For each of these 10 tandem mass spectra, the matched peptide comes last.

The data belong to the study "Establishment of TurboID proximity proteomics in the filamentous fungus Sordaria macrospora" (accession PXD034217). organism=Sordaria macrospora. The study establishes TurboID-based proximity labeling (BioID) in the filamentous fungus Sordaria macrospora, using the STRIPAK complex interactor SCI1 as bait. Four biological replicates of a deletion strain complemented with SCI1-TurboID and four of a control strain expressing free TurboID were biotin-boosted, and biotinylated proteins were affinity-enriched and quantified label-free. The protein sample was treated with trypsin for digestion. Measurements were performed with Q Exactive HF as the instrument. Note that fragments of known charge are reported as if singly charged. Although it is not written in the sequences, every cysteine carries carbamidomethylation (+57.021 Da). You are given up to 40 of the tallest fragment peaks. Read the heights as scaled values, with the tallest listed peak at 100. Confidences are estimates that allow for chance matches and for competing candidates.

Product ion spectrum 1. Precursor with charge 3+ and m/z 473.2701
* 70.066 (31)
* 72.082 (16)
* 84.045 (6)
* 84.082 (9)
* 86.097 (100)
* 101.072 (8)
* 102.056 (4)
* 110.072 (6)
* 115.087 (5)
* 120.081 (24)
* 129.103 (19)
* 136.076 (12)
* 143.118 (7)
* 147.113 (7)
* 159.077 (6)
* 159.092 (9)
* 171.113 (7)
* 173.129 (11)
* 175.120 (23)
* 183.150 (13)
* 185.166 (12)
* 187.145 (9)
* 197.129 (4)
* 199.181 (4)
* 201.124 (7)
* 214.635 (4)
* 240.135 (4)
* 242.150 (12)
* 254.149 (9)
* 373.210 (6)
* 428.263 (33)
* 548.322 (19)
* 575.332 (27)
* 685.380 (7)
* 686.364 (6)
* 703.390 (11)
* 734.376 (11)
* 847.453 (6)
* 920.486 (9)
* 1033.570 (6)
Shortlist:
* LGTILDEKPYIR | 90%
PTMs: none
Formula: C65H108N16O19
Precursor error: -6.5 ppm
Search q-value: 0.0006
Protein match: Spermatogenesis-associated protein 20-like TRX domain-containing protein (SMACR_06007, A0A8S8ZDQ0)
Matched peaks: imm P = 70.066 | imm E-H2O = 84.045 | imm K-NH3 = 84.082 | imm L/I = 86.097 | imm E = 102.056 | imm Y = 136.076 | a2 = 143.118 | GT internal = 159.077 | b2 = 171.113 | y1 = 175.120 | b3-H2O = 254.149 | y4 = 548.322 | y7 = 920.486 | y8 = 1033.570

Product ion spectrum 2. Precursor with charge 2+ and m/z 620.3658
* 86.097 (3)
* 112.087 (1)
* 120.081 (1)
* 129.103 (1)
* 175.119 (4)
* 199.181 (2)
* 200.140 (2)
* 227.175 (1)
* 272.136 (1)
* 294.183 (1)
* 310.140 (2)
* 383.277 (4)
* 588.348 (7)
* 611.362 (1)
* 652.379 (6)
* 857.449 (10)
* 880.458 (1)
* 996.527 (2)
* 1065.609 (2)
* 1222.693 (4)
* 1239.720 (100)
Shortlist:
* ILRPGDVSINR | 90%
PTMs: none
Formula: C53H94N18O16
Precursor error: +6.1 ppm
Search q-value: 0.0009
Protein match: Cupin type-2 domain-containing protein (SMACR_00526, A0A8S9A5J4)
Matched peaks: imm L/I = 86.097 | imm R-NH3 = 112.087 | y1 = 175.119 | a2 = 199.181 | b2 = 227.175 | y2-NH3 = 272.136 | b3 = 383.277 | y5 = 588.348 | precursor-H2O++ = 611.362 | b6 = 652.379 | y8 = 857.449 | y9-NH3 = 996.527 | b10 = 1065.609 | precursor = 1239.720

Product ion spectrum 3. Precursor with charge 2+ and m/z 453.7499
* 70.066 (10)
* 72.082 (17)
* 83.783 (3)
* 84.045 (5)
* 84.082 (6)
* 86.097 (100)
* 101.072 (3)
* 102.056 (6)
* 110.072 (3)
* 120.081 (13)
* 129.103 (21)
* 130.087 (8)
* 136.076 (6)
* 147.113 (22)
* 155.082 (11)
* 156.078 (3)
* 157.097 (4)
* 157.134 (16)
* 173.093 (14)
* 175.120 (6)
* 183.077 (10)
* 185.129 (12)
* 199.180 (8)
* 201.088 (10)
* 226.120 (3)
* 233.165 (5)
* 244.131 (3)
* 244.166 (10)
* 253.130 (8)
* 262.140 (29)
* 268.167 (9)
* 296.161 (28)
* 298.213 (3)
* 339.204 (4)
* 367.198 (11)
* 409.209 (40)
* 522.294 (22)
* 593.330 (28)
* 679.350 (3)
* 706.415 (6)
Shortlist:
* EALAIFDK | 99%
PTMs: none
Formula: C42H67N9O13
Precursor error: -0.6 ppm
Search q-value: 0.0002
Protein match: arginyltransferase (SMACR_12593, A0A8S8ZGI7)
Matched peaks: imm E-H2O = 84.045 | imm K-NH3 = 84.082 | imm L/I = 86.097 | a1 = 102.056 | imm F = 120.081 | y1-H2O = 129.103 | y1-NH3 = 130.087 | y1 = 147.113 | AL-CO internal = 157.134 | a2 = 173.093 | b2-H2O = 183.077 | AL internal = 185.129 | b2 = 201.088 | y2-H2O = 244.131 | y2 = 262.140 | b3-H2O = 296.161 | LAI internal = 298.213 | b4-H2O = 367.198 | y3 = 409.209 | y4 = 522.294 | y5 = 593.330 | y6 = 706.415

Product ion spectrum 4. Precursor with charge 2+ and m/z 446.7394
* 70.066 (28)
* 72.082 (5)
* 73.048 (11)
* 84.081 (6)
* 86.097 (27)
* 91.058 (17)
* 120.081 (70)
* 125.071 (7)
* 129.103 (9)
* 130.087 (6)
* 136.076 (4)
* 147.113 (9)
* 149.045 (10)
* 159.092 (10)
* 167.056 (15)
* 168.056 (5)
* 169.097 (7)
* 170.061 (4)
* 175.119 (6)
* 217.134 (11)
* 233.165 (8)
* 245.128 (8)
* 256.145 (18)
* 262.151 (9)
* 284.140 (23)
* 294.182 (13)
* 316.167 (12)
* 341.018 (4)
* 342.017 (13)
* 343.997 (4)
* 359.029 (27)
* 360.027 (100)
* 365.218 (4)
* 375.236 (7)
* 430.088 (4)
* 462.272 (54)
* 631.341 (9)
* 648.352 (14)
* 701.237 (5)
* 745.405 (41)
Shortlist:
* FPWPAFK | 99%
PTMs: none
Formula: C48H61N9O8
Precursor error: -0.1 ppm
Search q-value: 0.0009
Protein match: Eukaryotic translation initiation factor 3 subunit B (PRT1, A0A8S9A3D2)
Matched peaks: imm P = 70.066 | imm K-NH3 = 84.081 | imm F = 120.081 | y1-H2O = 129.103 | y1-NH3 = 130.087 | y1 = 147.113 | imm W = 159.092 | PA internal = 169.097 | a2 = 217.134 | b2 = 245.128 | PW-CO internal = 256.145 | PW internal = 284.140 | y2 = 294.182 | y5-NH3++ = 316.167 | y3 = 365.218 | y4 = 462.272 | y5 = 648.352 | y6 = 745.405

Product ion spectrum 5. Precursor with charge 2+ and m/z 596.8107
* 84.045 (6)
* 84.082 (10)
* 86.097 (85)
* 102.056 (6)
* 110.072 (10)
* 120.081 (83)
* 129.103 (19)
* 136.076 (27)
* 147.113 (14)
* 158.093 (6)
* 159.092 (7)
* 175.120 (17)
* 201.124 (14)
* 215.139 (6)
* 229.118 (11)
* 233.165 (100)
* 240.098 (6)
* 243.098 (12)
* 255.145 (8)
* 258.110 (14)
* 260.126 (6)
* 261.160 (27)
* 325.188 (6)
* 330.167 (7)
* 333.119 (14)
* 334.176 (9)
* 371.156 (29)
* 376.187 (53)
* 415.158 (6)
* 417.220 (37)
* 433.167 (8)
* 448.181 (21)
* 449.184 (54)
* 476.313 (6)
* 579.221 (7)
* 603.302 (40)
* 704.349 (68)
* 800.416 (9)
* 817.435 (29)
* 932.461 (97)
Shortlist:
* FIDITWGAGGR | 99%
PTMs: none
Formula: C55H81N15O15
Precursor error: +2.7 ppm
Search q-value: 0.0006
Protein match: MTHFR SAM-binding regulatory domain-containing protein (SMACR_00862, A0A8S9A7I5)
Matched peaks: imm L/I = 86.097 | imm F = 120.081 | y1-NH3 = 158.093 | imm W = 159.092 | y1 = 175.120 | ID-CO internal = 201.124 | IT internal = 215.139 | ID internal = 229.118 | a2 = 233.165 | b2 = 261.160 | DIT internal = 330.167 | b3 = 376.187 | y5 = 417.220 | y6 = 603.302 | y7 = 704.349 | y8 = 817.435 | y9 = 932.461

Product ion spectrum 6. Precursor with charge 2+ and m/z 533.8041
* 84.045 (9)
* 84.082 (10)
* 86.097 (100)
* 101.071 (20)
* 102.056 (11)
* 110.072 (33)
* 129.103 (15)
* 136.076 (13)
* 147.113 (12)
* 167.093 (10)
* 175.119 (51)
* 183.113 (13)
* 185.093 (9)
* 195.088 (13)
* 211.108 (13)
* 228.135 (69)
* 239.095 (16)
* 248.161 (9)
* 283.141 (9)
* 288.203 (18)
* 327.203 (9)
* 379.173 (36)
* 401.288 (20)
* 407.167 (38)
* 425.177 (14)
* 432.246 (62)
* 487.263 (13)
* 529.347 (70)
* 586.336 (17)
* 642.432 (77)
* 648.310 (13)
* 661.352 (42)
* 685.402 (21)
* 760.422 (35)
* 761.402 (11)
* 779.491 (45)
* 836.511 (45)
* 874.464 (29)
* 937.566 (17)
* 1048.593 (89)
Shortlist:
* ETGHIQILR | 99%
PTMs: none
Formula: C46H79N15O14
Precursor error: +0.5 ppm
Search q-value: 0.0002
Matched peaks: imm E-H2O = 84.045 | imm L/I = 86.097 | imm Q = 101.071 | a1 = 102.056 | imm H = 110.072 | GH-CO internal = 167.093 | y1 = 175.119 | GH internal = 195.088 | y2 = 288.203 | y3 = 401.288 | b4-H2O = 407.167 | b4 = 425.177 | y4 = 529.347 | y5 = 642.432 | b6-H2O = 648.310 | b7-H2O = 761.402 | y6 = 779.491 | y7 = 836.511 | y8 = 937.566

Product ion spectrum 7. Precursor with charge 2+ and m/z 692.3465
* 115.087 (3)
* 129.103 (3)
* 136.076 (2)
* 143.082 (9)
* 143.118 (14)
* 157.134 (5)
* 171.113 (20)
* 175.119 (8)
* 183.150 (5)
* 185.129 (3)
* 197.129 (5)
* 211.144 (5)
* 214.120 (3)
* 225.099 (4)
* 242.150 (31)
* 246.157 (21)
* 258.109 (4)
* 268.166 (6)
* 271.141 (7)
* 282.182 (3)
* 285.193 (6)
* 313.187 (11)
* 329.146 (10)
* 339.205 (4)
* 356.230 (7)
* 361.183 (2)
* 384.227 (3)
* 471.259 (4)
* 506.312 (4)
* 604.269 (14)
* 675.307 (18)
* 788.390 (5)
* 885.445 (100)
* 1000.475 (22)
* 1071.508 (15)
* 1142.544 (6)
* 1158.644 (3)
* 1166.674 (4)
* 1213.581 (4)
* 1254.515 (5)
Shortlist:
* GIAAADPIAGGEDAR | 99%
PTMs: none
Formula: C57H94N18O22
Precursor error: -0.4 ppm
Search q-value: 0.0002
Protein match: TPR repeat-containing protein (SMACR_07281, A0A8S8ZLY3)
Matched peaks: AA-CO internal = 115.087 | AA internal = 143.082 | a2 = 143.118 | IA-CO internal = 157.134 | b2 = 171.113 | y1 = 175.119 | PI-CO internal = 183.150 | IA internal = 185.129 | PI internal = 211.144 | AAA internal = 214.120 | b3 = 242.150 | y2 = 246.157 | AAD internal = 258.109 | PIA internal = 282.182 | a4 = 285.193 | b4 = 313.187 | AAAD internal = 329.146 | PIAG internal = 339.205 | a5 = 356.230 | y3 = 361.183 | b5 = 384.227 | y6 = 604.269 | y7 = 675.307 | y8 = 788.390 | y9 = 885.445 | y10 = 1000.475 | y11 = 1071.508 | y12 = 1142.544 | y13 = 1213.581

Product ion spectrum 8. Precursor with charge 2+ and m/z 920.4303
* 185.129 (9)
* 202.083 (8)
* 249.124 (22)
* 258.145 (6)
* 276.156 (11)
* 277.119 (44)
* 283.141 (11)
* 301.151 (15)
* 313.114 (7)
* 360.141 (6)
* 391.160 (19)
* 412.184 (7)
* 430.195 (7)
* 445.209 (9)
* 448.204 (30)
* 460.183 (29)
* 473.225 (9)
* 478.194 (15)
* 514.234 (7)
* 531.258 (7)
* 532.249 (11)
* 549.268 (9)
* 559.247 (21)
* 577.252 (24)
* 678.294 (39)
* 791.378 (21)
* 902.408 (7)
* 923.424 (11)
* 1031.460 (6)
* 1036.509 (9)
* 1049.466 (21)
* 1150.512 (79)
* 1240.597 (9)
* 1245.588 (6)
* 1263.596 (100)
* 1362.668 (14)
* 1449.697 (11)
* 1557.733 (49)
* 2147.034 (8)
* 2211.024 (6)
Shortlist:
* FENSVITEEITEGDEK | 99%
PTMs: none
Formula: C78H122N18O33
Precursor error: +2.1 ppm
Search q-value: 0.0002
Protein match: Biotin carboxylase (SMACR_09567, A0A8S8ZG96)
Matched peaks: NS internal = 202.083 | a2 = 249.124 | y2-H2O = 258.145 | y2 = 276.156 | b2 = 277.119 | NSV-H2O internal = 283.141 | NSV internal = 301.151 | TEE internal = 360.141 | b3 = 391.160 | y4-H2O = 430.195 | y4 = 448.204 | b4-H2O = 460.183 | ITEE internal = 473.225 | b4 = 478.194 | a5 = 549.268 | b5-H2O = 559.247 | b5 = 577.252 | y6 = 678.294 | b7 = 791.378 | b8-H2O = 902.408 | b9-H2O = 1031.460 | b9 = 1049.466 | y10 = 1150.512 | b11-H2O = 1245.588 | b11 = 1263.596 | y12 = 1362.668 | b13 = 1449.697

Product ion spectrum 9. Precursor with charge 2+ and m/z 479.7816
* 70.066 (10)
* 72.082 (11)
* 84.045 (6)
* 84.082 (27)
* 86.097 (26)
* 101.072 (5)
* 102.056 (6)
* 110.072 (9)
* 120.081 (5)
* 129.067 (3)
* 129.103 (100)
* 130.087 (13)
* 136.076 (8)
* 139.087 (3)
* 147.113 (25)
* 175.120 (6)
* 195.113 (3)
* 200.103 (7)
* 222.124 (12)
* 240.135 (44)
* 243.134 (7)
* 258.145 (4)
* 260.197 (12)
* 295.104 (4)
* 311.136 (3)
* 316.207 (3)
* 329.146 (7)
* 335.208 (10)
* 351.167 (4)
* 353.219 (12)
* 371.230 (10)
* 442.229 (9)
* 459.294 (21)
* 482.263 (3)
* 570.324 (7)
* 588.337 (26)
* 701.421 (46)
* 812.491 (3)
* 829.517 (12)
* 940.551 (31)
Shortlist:
* EKLEAQIK | 99%
PTMs: none
Formula: C42H75N11O14
Precursor error: -0.9 ppm
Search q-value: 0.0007
Protein match: Dynein light chain (SMACR_05752, A0A8S8ZJP2)
Matched peaks: imm E-H2O = 84.045 | imm K-NH3 = 84.082 | imm L/I = 86.097 | imm Q = 101.072 | a1 = 102.056 | y1-H2O = 129.103 | y1-NH3 = 130.087 | y1 = 147.113 | AQ internal = 200.103 | b2-H2O = 240.135 | LE internal = 243.134 | b2 = 258.145 | y2 = 260.197 | EAQ-H2O internal = 311.136 | EAQ internal = 329.146 | b3-H2O = 353.219 | b3 = 371.230 | LEAQ internal = 442.229 | y4 = 459.294 | b4-H2O = 482.263 | y5-H2O = 570.324 | y5 = 588.337 | y6 = 701.421 | y7-NH3 = 812.491 | y7 = 829.517

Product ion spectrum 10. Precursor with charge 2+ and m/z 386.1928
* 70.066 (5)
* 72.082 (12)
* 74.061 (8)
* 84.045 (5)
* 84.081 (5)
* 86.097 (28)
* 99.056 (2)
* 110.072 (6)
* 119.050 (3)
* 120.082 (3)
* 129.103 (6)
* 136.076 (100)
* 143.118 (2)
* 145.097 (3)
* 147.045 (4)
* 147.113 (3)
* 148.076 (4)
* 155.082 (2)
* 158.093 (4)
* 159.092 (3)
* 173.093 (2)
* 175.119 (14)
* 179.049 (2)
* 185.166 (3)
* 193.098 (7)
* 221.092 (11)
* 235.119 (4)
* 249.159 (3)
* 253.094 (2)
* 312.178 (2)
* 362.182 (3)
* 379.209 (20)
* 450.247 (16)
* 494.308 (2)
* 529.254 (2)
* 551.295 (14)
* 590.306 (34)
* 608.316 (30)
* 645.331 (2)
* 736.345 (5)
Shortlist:
* YGTAGFR | 99%
PTMs: none
Formula: C35H50N10O10
Precursor error: -0.1 ppm
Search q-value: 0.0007
Protein match: Phosphoacetylglucosamine mutase (SMACR_05188, A0A8S8ZSI7)
Matched peaks: imm T = 74.061 | imm F = 120.082 | imm Y = 136.076 | TA-CO internal = 145.097 | TA-H2O internal = 155.082 | y1-NH3 = 158.093 | TA internal = 173.093 | y1 = 175.119 | a2 = 193.098 | b2 = 221.092 | y3-NH3 = 362.182 | y3 = 379.209 | y4 = 450.247 | y5 = 551.295 | y6-H2O = 590.306 | y6 = 608.316